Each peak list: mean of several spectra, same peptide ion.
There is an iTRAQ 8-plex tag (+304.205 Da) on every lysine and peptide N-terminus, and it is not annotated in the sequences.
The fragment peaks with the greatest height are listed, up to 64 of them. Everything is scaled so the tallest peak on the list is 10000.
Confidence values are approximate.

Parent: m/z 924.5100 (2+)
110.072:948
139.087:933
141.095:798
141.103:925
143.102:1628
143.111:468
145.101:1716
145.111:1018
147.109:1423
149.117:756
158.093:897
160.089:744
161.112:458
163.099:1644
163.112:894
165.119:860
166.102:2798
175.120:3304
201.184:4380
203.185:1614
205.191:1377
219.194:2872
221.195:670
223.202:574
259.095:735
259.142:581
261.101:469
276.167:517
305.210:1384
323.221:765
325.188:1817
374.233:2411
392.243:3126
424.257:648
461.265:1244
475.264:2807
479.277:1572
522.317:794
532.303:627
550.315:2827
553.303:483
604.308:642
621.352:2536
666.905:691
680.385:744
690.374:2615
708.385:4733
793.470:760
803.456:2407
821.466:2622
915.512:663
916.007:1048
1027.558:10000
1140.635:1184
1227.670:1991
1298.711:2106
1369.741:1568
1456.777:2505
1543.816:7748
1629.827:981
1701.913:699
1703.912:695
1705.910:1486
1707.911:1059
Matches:
* SSAASIPLNVEAQTR	99%
Mods: only the fixed ones
Bond coverage: 10 of 14
From protein: L-cystine transporter TcyP (tcyP, P77529)
Position in protein: 308-322
Protein's organism: Escherichia coli
Marked peaks:
158.093 y1-NH3+
175.120 y1+
259.142 y2-NH3+
276.167 y2+
305.210 cleaved tag
325.188 internal PLN
392.243 b1+
424.257 internal PLNV
461.265 b2-H2O+
475.264 y4+
479.277 b2+
522.317 a3+
532.303 b3-H2O+
550.315 b3+
553.303 internal PLNVE
604.308 y5+
621.352 b4+
680.385 a5+
690.374 b5-H2O+
708.385 b5+
793.470 a6+
803.456 b6-H2O+
821.466 b6+
915.512 parent-H2O++
916.007 parent-NH3++
1027.558 y9+
1140.635 y10+
1227.670 y11+
1298.711 y12+
1369.741 y13+
1456.777 y14+

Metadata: The sample is from Escherichia coli. Dissociation method: HCD.